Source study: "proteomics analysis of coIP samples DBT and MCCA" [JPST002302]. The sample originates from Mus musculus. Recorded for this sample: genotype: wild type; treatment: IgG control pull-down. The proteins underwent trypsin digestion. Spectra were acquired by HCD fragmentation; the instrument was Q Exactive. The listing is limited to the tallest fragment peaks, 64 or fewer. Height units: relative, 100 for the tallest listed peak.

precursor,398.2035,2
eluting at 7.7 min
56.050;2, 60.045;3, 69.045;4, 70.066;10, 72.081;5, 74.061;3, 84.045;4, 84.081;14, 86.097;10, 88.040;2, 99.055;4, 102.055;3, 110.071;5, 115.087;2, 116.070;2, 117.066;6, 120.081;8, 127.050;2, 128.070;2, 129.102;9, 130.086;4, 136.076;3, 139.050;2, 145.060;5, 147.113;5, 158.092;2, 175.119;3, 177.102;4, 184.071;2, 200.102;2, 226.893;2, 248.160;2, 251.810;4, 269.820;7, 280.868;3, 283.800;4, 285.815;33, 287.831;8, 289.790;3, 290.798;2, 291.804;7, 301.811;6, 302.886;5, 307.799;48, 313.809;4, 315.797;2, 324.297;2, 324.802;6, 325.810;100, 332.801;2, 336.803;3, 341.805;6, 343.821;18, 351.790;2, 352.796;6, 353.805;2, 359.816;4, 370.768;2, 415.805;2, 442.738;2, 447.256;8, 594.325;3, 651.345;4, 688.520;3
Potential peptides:
* GSGFGAATK (confidence 90%)
Mods: none
Error: +0.2 ppm
Explained intensity: 17%
Cleavages seen: 5 of 8
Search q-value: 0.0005
Protein match: Inactive ADP-ribosyltransferase ARH2 (Adprhl1, Q8BGK2)
Protein's organism: Mus musculus
Residues the ladder does not order: G1-S2, G5-A7
Explained peaks: imm(K-NH3) = 84.08 | y1-H2O = 129.10 | imm(F) = 120.08 | y5 = 447.26 | a2 = 117.07 | b2 = 145.06 | y1 = 147.11 | y1-NH3 = 130.09 | y7 = 651.35 | imm(S) = 60.05 | y6 = 594.33 | imm(T) = 74.06 | b3-H2O = 184.07 | y2 = 248.16 | b2-H2O = 127.05